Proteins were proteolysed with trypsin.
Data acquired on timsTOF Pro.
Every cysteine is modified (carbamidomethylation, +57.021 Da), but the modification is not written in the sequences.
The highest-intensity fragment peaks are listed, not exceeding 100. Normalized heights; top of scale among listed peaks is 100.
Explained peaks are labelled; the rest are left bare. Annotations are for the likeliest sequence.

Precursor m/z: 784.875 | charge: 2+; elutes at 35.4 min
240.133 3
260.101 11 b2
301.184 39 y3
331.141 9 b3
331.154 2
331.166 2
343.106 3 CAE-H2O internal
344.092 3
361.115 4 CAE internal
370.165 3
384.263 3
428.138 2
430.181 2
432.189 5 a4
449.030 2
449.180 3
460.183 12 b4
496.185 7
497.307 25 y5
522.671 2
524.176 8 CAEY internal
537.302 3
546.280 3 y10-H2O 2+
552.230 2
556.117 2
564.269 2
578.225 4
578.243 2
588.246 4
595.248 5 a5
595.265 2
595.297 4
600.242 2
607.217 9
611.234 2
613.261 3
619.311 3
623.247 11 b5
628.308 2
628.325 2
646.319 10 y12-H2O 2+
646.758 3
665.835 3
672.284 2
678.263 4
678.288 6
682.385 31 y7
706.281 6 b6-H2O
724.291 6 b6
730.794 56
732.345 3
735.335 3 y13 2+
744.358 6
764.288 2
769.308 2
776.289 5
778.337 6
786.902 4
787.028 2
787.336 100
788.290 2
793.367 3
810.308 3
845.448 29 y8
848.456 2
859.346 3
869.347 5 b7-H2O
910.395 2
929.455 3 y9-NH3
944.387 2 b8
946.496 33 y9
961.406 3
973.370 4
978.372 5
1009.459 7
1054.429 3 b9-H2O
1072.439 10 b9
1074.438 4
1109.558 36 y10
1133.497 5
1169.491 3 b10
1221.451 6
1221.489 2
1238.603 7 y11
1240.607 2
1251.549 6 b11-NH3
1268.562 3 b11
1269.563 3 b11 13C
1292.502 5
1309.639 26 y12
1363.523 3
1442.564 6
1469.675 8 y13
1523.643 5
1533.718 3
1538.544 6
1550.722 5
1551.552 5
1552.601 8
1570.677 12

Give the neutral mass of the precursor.
Applying (m/z − 1.00728) × 2 yields 1567.735 Da.

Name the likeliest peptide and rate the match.
VCAEYTYGQPVPGK [very strong]

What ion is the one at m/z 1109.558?
The peak at m/z 1109.558 belongs to y10, i.e. the last 10 residues (YTYGQPVPGK), charge 1+.

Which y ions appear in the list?
y3, y5, y7, y8, y9, y10, y11, y12 and y13.

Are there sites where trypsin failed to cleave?
None were missed.